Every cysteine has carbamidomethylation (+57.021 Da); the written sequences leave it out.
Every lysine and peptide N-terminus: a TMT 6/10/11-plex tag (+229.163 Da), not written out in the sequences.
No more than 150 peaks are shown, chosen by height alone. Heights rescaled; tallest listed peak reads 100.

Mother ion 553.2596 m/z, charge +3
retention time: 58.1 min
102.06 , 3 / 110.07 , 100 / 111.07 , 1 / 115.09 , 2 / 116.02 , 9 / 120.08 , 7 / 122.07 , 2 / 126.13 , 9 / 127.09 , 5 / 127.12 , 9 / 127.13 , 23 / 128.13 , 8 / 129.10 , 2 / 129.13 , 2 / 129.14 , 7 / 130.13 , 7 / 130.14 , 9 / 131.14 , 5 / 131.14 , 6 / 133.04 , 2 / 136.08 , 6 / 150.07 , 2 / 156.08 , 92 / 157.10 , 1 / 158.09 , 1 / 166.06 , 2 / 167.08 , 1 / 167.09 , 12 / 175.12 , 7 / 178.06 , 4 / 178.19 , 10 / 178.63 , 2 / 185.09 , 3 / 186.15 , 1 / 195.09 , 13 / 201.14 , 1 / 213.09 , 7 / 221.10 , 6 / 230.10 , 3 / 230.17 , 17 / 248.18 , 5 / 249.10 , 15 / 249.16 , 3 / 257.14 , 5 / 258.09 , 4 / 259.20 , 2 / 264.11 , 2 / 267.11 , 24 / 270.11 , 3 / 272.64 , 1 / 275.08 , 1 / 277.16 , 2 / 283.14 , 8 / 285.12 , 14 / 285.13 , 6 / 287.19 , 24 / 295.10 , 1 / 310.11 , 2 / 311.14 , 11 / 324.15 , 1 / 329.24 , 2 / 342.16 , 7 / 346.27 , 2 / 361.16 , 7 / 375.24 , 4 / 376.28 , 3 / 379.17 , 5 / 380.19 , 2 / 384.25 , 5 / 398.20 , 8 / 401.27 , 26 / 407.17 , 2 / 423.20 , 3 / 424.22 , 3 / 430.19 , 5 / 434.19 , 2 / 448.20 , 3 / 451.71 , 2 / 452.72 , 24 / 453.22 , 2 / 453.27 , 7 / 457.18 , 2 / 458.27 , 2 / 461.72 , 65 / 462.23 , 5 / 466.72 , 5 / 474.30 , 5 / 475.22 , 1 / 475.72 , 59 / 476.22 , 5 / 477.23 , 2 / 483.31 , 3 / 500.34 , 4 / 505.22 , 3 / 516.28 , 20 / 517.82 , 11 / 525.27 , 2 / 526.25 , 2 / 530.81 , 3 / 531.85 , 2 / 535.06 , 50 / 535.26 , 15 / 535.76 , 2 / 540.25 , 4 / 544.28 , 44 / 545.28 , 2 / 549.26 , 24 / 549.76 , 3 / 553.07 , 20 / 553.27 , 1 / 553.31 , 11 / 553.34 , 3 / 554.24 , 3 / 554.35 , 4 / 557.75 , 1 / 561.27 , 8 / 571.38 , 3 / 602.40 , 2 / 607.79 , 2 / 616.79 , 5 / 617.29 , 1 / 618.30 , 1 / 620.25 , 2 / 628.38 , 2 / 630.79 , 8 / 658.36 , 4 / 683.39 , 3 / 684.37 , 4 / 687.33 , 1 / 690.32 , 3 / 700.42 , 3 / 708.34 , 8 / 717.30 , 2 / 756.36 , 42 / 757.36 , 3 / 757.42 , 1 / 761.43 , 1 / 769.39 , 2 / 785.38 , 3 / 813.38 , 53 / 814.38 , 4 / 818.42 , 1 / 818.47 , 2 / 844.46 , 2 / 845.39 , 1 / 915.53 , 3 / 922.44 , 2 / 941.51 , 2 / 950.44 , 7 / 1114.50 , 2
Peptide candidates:
1) GPCPDGHFYLEH (0.99)
Modifications: only the fixed ones; Precursor error: +0.7 ppm; Intensity explained: 65%; Backbone bonds with an ion: 10 of 11; Organism: Homo sapiens; Measured neutral mass: 1656.757 Da; Order not fixed by the main ion series: P4-D5
Interpreted peaks: 156.08 [y1], 285.12 [y2], 398.20 [y3], 561.27 [y4], 708.34 [y5], 845.39 [y6], 423.20 [y6++], 451.71 [y7++], 1114.50 [y9], 557.75 [y9++], 287.19 [b1], 384.25 [b2], 544.28 [b3], 756.36 [b5], 813.38 [b6], 950.44 [b7], 475.72 [b7++], 549.26 [b8++], 630.79 [b9++], 687.33 [b10++], 267.11 [y2-H2O], 380.19 [y3-H2O], 690.32 [y5-H2O], 466.72 [b7-H2O++], 540.25 [b8-H2O++], 259.20 [a1], 516.28 [a3], 785.38 [a6], 922.44 [a7], 167.09 [int GH-CO], 185.09 [int PD-CO], 195.09 [int GH], 213.09 [int PD], 230.10 [int PC-CO], 249.16 [int YL-CO], 257.14 [int HF-CO], 258.09 [int PC], 270.11 [int PDG], 277.16 [int YL], 283.14 [int FY-CO], 285.13 [int HF], 310.11 [int DGH], 311.14 [int FY], 342.16 [int GHF], 407.17 [int PDGH], 424.22 [int FYL], 448.20 [int HFY], 457.18 [int DGHF], 505.22 [int GHFY], 553.27 [int FYLE], 554.24 [int PDGHF], 717.30 [int PDGHFY], 102.06 [imm E], 110.07 [imm H], 120.08 [imm F], 133.04 [imm C(cam)], 136.08 [imm Y], 230.17 [tag ion], 126.13 [reporter ion], 127.12 [reporter ion], 127.13 [reporter ion], 128.13 [reporter ion], 129.13 [reporter ion], 129.14 [reporter ion], 130.13 [reporter ion], 130.14 [reporter ion], 131.14 [reporter ion], 131.14 [reporter ion], 111.07 [imm H 13C], 476.22 [b7++ 13C], 545.28 [b3 13C], 549.76 [b8++ 13C], 757.36 [b5 13C], 814.38 [b6 13C]

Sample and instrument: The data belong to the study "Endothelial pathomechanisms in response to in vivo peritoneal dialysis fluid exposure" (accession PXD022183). The material is from Homo sapiens. Digested with trypsin. Instrument: Q Exactive; fragmentation: HCD.